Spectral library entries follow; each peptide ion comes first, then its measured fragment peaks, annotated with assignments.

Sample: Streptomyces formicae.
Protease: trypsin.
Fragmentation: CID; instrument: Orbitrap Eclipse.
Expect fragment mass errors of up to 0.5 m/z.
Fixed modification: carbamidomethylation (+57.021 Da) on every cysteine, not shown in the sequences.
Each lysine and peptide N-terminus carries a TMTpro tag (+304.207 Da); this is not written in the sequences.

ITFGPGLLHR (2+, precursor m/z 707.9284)
305.22 8
312.21 5 y2
390.34 18 a1
418.28 44 b1
419.16 4 b1 iso1
519.29 12 b2
620.85 6 b9^2+
629.48 5
632.39 39
648.32 6 b3-H2O
654.91 6
655.41 8
663.38 11
666.44 19 b3
672.66 9
677.91 48
682.05 6
685.76 11
687.00 7
690.38 10
692.36 14 y6
693.24 6 y6 iso1
695.85 6
696.32 5
698.91 47 precursor-H2O^2+
699.45 30
723.53 12 b4
745.97 100
749.45 27 y7
877.52 6 b6
896.51 20 y8
974.49 4
974.90 4
981.01 3
981.47 12
982.01 5
982.52 7
983.04 27
983.54 16
984.06 22
984.54 12
984.92 4
990.52 11 b7
997.62 98 y9
998.59 19 y9 iso1
1103.60 18 b8
1110.45 4
1110.79 5
1182.67 4
1183.63 4
1185.64 20
1212.70 6 a9
1237.77 4
1240.75 40 b9
1241.69 7 b9 iso1
1253.72 14
1254.70 58
1255.72 28
1256.73 31
1257.70 48
1258.74 45
1259.72 70
1260.70 58
1261.84 6
Reliability: very high

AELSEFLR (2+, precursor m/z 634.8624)
376.21 13 b1
400.71 15
435.29 44 y3
439.25 32
439.77 43
440.25 25
451.28 25
453.23 23
453.75 32
454.29 22
498.76 12
499.32 11
502.15 10
505.31 31 b2
551.27 10
551.79 20
552.43 25
564.43 13 y4
567.11 11
571.29 18
582.27 40
582.79 29
585.58 38
600.10 22
608.36 25
608.96 17
612.73 33
613.61 10
613.96 13
616.99 10
617.47 12
618.47 26 b3
622.59 15
625.86 55 precursor-H2O^2+
626.60 10
699.37 10
705.47 15 b4
726.30 10
726.87 10
764.42 31 y6
799.44 24
800.41 32
801.39 21
828.41 9
834.43 75 b5
835.44 9 b5 iso1
893.53 28 y7
905.47 9
906.46 13
981.50 32 b6
995.47 13
996.52 35
997.52 25
1039.53 20
1094.56 34 b7
1107.57 22
1108.56 76
1109.55 32
1110.56 38
1111.52 100
1112.54 71
1113.56 69
1114.60 59
1115.64 10
Reliability: very high

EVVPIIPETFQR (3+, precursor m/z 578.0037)
227.11 5
324.22 8
340.16 4
359.68 5
365.19 17 b4^2+
365.71 9
389.19 84 y6^2+
389.76 69
416.21 10
418.34 6
421.75 27 b5^2+
422.28 22
445.65 11
446.21 18 y7^2+
450.26 7 y3
451.34 48
452.26 41
464.23 7
464.76 6
478.28 74 b6^2+
478.88 83
487.30 10
498.19 6
504.91 4
507.21 4
525.15 4
529.39 10
532.00 9
533.25 7
534.26 6
543.07 7
550.25 9
550.72 46 y9^2+
551.28 84 y4
551.98 24
560.30 8
561.21 4
563.43 6
564.35 19
566.42 4
569.26 5
585.83 22
632.37 67 b3
633.42 28 b3 iso1
641.70 5
642.38 56 b9^2+
697.43 13
718.39 8
746.89 19
759.45 9
777.39 100 y6
778.36 85
779.46 16
831.45 38
842.48 37 b5
843.53 26
844.51 4
890.42 4 y7
891.37 5
903.55 10
955.58 31 b6
956.60 29
957.56 7
1101.50 4
Reliability: very high